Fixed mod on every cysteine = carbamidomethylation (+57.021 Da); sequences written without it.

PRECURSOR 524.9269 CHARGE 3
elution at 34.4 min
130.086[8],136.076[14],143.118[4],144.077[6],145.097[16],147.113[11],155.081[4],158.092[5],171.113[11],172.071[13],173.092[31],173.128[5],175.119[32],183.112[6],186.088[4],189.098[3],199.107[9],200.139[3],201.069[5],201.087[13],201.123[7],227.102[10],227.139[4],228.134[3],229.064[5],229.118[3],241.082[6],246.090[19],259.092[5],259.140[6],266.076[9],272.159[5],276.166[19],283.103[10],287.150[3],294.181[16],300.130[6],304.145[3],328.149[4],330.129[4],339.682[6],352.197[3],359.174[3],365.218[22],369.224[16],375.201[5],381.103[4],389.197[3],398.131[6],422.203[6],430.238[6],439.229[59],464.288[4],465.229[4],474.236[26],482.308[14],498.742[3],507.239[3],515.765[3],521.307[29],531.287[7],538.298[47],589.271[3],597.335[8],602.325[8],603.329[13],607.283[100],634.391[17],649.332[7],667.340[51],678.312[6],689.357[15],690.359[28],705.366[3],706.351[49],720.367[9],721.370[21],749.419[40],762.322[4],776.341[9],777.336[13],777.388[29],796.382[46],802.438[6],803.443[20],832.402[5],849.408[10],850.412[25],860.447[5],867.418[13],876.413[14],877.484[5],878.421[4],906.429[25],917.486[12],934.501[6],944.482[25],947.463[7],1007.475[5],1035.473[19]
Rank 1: FRSTDVAEEVYTR (prob. 0.99)
Elemental formula: C68H105N19O24
Calculated monoisotopic mass: 1571.7580 Da
Mass error: +0.6 ppm
Intensity explained: 49%
Bond coverage: 8 of 12
Order not shown by the fragments: F1-D5
Annotation: 175.12 [y1], 276.17 [y2], 439.23 [y3], 538.30 [y4], 667.34 [y5], 796.38 [y6], 867.42 [y7], 607.28 [b5], 304.15 [b5++], 706.35 [b6], 777.39 [b7], 389.20 [b7++], 906.43 [b8], 1035.47 [b9], 158.09 [y1-NH3], 259.14 [y2-NH3], 422.20 [y3-NH3], 649.33 [y5-H2O], 849.41 [y7-H2O], 287.15 [b2-NH3], 144.08 [b2-NH3++], 589.27 [b5-H2O], 1007.48 [a9], 143.12 [internal-VA-CO], 171.11 [internal-VA], 173.09 [internal-AE-CO], 201.09 [internal-AE], 201.12 [internal-EV-CO], 229.12 [internal-EV], 241.08 [internal-EE-H2O], 259.09 [internal-EE], 330.13 [internal-AEE], 136.08 [immonium Y]

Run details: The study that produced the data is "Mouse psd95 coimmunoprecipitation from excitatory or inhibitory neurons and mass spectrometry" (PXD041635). organism=Mus musculus. Sample details: genotype: PSD95-GFP knock-in, Cre in vGAT inhibitory neurons; neuron type: inhibitory; extract: GFP nanobody pull-down of PSD95 complexes. Proteolysis: trypsin. Data were collected with HCD fragmentation on LTQ.